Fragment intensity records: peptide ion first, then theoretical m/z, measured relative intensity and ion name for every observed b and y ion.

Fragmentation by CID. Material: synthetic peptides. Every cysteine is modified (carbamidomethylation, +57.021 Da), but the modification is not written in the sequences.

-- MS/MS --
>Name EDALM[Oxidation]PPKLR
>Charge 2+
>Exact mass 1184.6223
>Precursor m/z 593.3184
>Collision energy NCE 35
mass/charge	norm. int.	assignment
175.119	1	y(1)
245.077	2	b(2)
288.203	1	y(2)
305.705	2	y(5)++
316.114	8	b(3)
379.223	6	y(6)++
429.198	5	b(4)
435.765	7	y(7)++
471.284	48	y(8)++
513.351	4	y(4)
528.797	11	y(9)++
576.233	23	b(5)
610.404	100	y(5)
757.439	21	y(6)
870.523	4	y(7)
941.560	1	y(8)
1011.518	2	b(9)

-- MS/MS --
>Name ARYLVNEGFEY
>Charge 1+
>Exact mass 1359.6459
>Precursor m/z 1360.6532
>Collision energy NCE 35
mass/charge	norm. int.	assignment
458.192	1	y(3)
504.293	5	b(4)
515.214	2	y(4)
603.361	5	b(5)
717.404	20	b(6)
758.299	4	y(6)
846.447	76	b(7)
857.368	2	y(7)
903.468	7	b(8)
970.452	2	y(8)
1050.537	12	b(9)
1133.515	2	y(9)
1179.579	100	b(10)
1289.616	5	y(10)

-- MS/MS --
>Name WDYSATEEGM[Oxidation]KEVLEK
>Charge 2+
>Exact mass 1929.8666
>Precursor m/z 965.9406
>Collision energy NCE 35
mass/charge	norm. int.	assignment
302.114	4	b(2)
389.239	16	y(3)
465.177	8	b(3)
488.308	16	y(4)
604.297	8	y(10)++
617.350	20	y(5)
623.246	4	b(5)
654.821	12	y(11)++
690.340	16	y(12)++
722.290	12	b(12)++
724.294	4	b(6)
733.856	16	y(13)++
745.445	12	y(6)
771.824	8	b(13)++
815.387	100	y(14)++
828.367	8	b(14)++
853.336	4	b(7)
872.901	20	y(15)++
892.481	12	y(7)
892.888	8	b(15)++
949.502	52	y(8)
982.379	8	b(8)
1078.545	36	y(9)
1207.588	24	y(10)
1308.635	36	y(11)
1314.531	8	b(11)
1379.672	16	y(12)
1443.573	12	b(12)
1466.704	12	y(13)
1542.642	24	b(13)
1655.726	20	b(14)
1784.768	12	b(15)

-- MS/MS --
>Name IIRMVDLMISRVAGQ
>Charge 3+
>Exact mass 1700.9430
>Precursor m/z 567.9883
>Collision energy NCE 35
mass/charge	norm. int.	assignment
204.098	8	y(2)
227.175	2	b(2)
275.135	2	y(3)
365.714	4	y(7)++
374.203	2	y(4)
421.252	2	b(7)++
486.772	5	b(8)++
487.776	4	y(9)++
514.317	1	b(4)
530.305	5	y(5)
543.314	12	b(9)++
545.290	4	y(10)++
586.830	2	b(10)++
617.337	10	y(6)
664.881	7	b(11)++
714.415	14	b(12)++
728.412	1	b(6)
730.421	6	y(7)
738.395	1	y(13)++
749.933	100	b(13)++
778.444	14	b(14)++
841.496	2	b(7)
972.537	3	b(8)

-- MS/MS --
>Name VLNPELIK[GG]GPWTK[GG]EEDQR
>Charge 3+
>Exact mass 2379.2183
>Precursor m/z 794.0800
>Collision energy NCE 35
mass/charge	norm. int.	assignment
303.178	26	y(2)
327.203	15	b(3)
418.204	3	y(3)
424.255	3	b(4)
510.241	3	y(7)++
547.247	5	y(4)
553.298	3	b(5)
588.343	2	b(10)++
603.281	3	y(8)++
651.807	13	y(9)++
666.382	8	b(6)
676.290	11	y(5)
680.318	66	y(10)++
681.382	13	b(11)++
731.906	6	b(12)++
779.466	16	b(7)
801.387	8	y(11)++
852.975	3	b(13)++
857.929	31	y(12)++
914.471	23	y(13)++
917.497	2	b(14)++
918.428	5	y(6)
978.992	6	y(14)++
982.018	5	b(15)++
1019.475	11	y(7)
1021.604	13	b(8)
1027.519	82	y(15)++
1039.531	37	b(16)++
1078.625	3	b(9)
1084.540	100	y(16)++
1141.082	3	y(17)++
1302.607	2	y(9)
1359.629	6	y(10)

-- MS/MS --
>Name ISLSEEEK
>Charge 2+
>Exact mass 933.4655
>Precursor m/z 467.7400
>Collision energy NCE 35
mass/charge	norm. int.	assignment
201.123	27	b(2)
276.155	5	y(2)
314.207	2	b(3)
367.682	8	y(6)++
401.239	3	b(4)
405.198	3	y(3)
411.198	1	y(7)++
534.241	6	y(4)
621.273	38	y(5)
659.325	4	b(6)
734.357	100	y(6)
788.367	2	b(7)
821.389	41	y(7)